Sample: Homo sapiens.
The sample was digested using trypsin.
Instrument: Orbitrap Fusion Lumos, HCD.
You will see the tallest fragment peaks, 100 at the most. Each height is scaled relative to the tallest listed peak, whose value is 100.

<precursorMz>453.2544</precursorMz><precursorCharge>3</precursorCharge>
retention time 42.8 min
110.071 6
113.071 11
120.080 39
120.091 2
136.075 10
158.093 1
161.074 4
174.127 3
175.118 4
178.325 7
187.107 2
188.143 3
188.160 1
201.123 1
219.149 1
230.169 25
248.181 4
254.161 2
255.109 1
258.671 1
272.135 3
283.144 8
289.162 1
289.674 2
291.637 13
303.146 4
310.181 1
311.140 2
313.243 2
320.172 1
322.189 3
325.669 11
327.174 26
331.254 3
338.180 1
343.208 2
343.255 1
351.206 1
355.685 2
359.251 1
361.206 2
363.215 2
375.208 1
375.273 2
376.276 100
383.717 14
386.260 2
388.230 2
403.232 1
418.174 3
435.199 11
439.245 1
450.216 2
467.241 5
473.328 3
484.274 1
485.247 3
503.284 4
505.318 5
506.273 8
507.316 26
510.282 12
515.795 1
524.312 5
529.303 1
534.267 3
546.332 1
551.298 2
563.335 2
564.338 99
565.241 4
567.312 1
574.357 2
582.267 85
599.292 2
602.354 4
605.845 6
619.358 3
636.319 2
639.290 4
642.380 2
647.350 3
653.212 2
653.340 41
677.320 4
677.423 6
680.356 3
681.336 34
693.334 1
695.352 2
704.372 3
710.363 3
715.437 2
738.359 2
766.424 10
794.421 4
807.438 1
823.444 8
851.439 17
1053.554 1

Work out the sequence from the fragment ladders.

Precursor m/z 453.2544 at 3+ works out to 1356.741 Da neutral mass.

y ladder, read from the C-terminal end, beginning with water plus a proton (19.018):
y1 376.276: +357.258 = K(+229.16)
y2 507.316: +131.040 = M
y3 564.338: +57.022 = G
y4 677.423: +113.085 = L/I
Step from the final y ion to the whole peptide (MH+): 680.33 = a gap that this step does not resolve

b-ion series, N-terminus onward, starting at 1.007 (a proton):
b2 311.140: +310.133 = a gap that fits F + Y (order open)
b3 467.241: +156.101 = R
b4 582.267: +115.026 = D
b5 681.336: +99.069 = V
b6 794.421: +113.085 = L/I
b7 851.439: +57.018 = G
Last b -> MH+ - H2O (whole peptide): 488.30 = a gap that fits K(+229.16) + M (order open)

Putting the steps together: <gap 310.133>RDVLGMK(tmt). This is not a full sequence. Leu and Ile weigh the same, so both are written L.

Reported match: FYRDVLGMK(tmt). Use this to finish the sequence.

Gap 310.133 -> FY (310.132)
Peptide mass: 1356.743 Da (calculated).

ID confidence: secure, 99%
Annotation: 376.276: y1, 507.316: y2, 254.161: y2++, 564.338: y3, 677.423: y4, 524.312: y7++, 605.845: y8++, 311.140: b2, 467.241: b3, 582.267: b4, 291.637: b4++, 681.336: b5, 794.421: b6, 851.439: b7, 359.251: y1-NH3, 515.795: y7-NH3++, 450.216: b3-NH3, 565.241: b4-NH3, 283.144: a2, 439.245: a3, 653.340: a5, 766.424: a6, 823.444: a7, 272.135: internal RD, 320.172: internal YR, 435.199: internal YRD, 534.267: internal YRDV, 120.080: Imm-F, 136.075: Imm-Y, 230.169: intact tag